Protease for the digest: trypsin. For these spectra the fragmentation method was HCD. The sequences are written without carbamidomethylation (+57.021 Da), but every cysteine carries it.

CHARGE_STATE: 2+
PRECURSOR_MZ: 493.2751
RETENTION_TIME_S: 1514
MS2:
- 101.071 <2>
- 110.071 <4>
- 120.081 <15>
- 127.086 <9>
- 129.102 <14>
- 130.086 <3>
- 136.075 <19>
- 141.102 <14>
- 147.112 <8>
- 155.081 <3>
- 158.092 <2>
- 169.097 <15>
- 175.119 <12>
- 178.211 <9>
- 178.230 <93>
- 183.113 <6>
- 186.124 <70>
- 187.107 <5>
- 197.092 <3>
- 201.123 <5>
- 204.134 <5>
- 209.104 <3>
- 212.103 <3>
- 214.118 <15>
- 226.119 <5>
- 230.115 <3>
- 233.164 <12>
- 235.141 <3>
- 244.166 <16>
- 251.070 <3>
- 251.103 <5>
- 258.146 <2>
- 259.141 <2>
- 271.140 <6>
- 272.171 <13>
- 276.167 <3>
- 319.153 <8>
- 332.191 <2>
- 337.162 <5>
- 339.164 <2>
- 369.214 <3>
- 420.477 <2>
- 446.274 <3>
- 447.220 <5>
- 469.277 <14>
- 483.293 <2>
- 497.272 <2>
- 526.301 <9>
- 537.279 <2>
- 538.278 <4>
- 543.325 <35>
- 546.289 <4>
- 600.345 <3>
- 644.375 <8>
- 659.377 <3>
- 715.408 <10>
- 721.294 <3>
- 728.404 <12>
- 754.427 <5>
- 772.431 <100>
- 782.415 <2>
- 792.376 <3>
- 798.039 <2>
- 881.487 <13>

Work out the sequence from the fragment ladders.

Neutral precursor mass: 984.536 Da, from m/z 493.2751 at charge 2+.

y series, reading in from the C-terminus, initial value water plus a proton (19.018):
y1 175.119: +156.101 = R
y2 276.167: +101.048 = T
y4 446.274: +170.107 = maybe A + V, or G + L/I; order not shown
y5 543.325: +97.051 = P
y6 644.375: +101.050 = T
y7 715.408: +71.033 = A
y8 772.431: +57.023 = G
Delta (MH+ - last y): 213.11 = maybe G + R, or N + V; order not shown

Beginning at a proton (1.007), read the b ions from the N-terminus:
b2 214.118: +213.111 = maybe G + R, or N + V; order not shown
b3 271.140: +57.022 = G

Partial sequence: [213.111 Da]GATP[170.107 Da]TR.

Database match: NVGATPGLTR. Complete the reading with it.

213.111 Da is NV, whose residues add up to 213.111.
170.107 Da is GL, whose residues add up to 170.106.
Total: 984.535 Da calculated, 984.536 Da from the precursor.

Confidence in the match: 99%
Marked peaks:
- y8, 772.431
- a2, 186.124
- y5, 543.325
- b2, 214.118
- y1, 175.119
- y7, 715.408
- internal PG-CO, 127.086
- y5-NH3, 526.301
- y6, 644.375
- b3, 271.140
- y8-H2O, 754.427
- b2-NH3, 197.092
- y2, 276.167
- internal GAT-H2O, 212.103
- internal PG, 155.081
- y4, 446.274
- internal TPGL, 369.214
- internal GAT, 230.115
- y1-NH3, 158.092
- y2-NH3, 259.141